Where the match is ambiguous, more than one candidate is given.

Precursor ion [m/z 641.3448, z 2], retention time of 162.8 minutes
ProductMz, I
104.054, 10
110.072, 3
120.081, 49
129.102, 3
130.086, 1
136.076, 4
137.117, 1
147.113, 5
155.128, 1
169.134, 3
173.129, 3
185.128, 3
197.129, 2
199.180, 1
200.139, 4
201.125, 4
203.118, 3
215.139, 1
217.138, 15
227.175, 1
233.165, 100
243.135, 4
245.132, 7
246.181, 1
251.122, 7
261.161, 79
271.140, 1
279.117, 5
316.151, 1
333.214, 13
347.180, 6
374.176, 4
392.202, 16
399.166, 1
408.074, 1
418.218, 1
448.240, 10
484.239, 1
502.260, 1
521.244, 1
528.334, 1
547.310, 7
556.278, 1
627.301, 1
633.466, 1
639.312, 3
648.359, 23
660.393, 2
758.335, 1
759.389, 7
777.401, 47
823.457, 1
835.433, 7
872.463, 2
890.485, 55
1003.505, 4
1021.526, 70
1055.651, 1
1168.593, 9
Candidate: LFMLETVDSVK (99%)
Modified residues: none; Elemental formula: C58H96N12O18S; Monoisotopic mass: 1280.6686 Da; Error: +5.0 ppm; Explained intensity: 90%; Cleavages seen: 10 of 10; Organism: Homo sapiens; Residues the ladder does not order: none
Peaks accounted for: 104.054 (immonium M), 120.081 (immonium F), 129.102 (y1-H2O), 130.086 (y1-NH3), 147.113 (y1), 173.129 (internal TV-CO), 201.125 (internal TV), 215.139 (internal LE-CO), 217.138 (internal ML-CO), 233.165 (a2), 243.135 (internal LE), 245.132 (internal ML), 246.181 (y2), 251.122 (internal FM-CO), 261.161 (b2), 279.117 (internal FM), 316.151 (internal TVD), 333.214 (y3), 374.176 (internal MLE), 392.202 (b3), 448.240 (y4), 502.260 (y9-H2O++), 521.244 (internal FMLE), 547.310 (y5), 648.359 (y6), 759.389 (y7-H2O), 777.401 (y7), 890.485 (y8), 1021.526 (y9), 1168.593 (y10)

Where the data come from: Species: Homo sapiens. The method of fragmentation was HCD.